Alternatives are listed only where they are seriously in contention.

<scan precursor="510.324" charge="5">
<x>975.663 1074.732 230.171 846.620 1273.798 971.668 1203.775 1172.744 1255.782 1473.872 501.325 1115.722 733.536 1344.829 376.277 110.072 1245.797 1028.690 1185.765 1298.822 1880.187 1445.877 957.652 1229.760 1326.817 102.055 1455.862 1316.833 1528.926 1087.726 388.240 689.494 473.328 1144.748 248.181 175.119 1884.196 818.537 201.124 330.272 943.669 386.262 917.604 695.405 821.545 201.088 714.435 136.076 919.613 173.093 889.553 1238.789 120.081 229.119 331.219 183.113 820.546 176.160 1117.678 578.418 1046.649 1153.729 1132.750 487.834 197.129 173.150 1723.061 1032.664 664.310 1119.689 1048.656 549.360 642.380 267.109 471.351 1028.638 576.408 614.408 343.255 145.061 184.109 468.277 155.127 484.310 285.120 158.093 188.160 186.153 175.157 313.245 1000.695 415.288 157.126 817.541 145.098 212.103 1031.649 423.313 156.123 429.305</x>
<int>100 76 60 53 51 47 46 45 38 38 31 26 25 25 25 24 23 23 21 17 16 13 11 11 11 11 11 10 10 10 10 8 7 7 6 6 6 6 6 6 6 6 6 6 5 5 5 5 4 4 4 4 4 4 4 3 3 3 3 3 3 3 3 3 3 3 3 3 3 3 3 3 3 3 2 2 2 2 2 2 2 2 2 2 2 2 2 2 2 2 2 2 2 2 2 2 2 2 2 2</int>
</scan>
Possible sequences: {"[TMT6plex]-TGLIK[TMT6plex]GSGTAEVELK[TMT6plex]K[TMT6plex]": "99%"}
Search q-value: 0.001 | From protein: Pyruvate kinase PKM (PKM, P14618) | Location: 121-136 | Taxon: Homo sapiens | Measured neutral mass: 2546.584 Da
Matched peaks: 102.055 is immonium E, 145.061 is int. GS, 145.098 is int. TA-CO, 173.093 is int. TA, 201.088 is int. AE, 201.124 is int. EV-CO, 229.119 is int. EV, 230.171 is tag ion, 331.219 is b1, 376.277 is y1, 388.240 is b2, 415.288 is int. K[TMT6plex]G, 471.351 is int. IK[TMT6plex], 473.328 is a3, 501.325 is b3, 549.360 is b7-H2O++, 614.408 is b4, 733.536 is y2, 846.620 is y3, 943.669 is a5, 957.652 is y4-H2O, 971.668 is b5, 975.663 is y4, 1000.695 is a6, 1028.690 is b6, 1074.732 is y5, 1087.726 is a7, 1115.722 is b7, 1144.748 is a8, 1172.744 is b8, 1185.765 is y6-H2O, 1203.775 is y6, 1245.797 is a9, 1255.782 is b9-H2O, 1273.798 is b9, 1316.833 is a10, 1326.817 is b10-H2O, 1344.829 is b10, 1445.877 is a11, 1455.862 is b11-H2O, 1473.872 is b11

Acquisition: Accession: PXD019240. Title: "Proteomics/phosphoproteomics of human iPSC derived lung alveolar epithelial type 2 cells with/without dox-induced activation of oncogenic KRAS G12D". The sample analysed here came from Homo sapiens. The sample: strain: iPSC line with NKX2-1 GFP and SFTPC tdTomato reporters; material: iPSC-derived alveolar epithelial type 2 cells; genotype: doxycycline-inducible KRAS G12D in AAVS1; extract: whole proteome; tmt mix: doxycycline vs vehicle. Enzyme used for proteolysis: trypsin. Instrument | Q Exactive HF-X. Peaks come from MaxQuant's processed lists, in which most multiply charged fragments are given as 1+.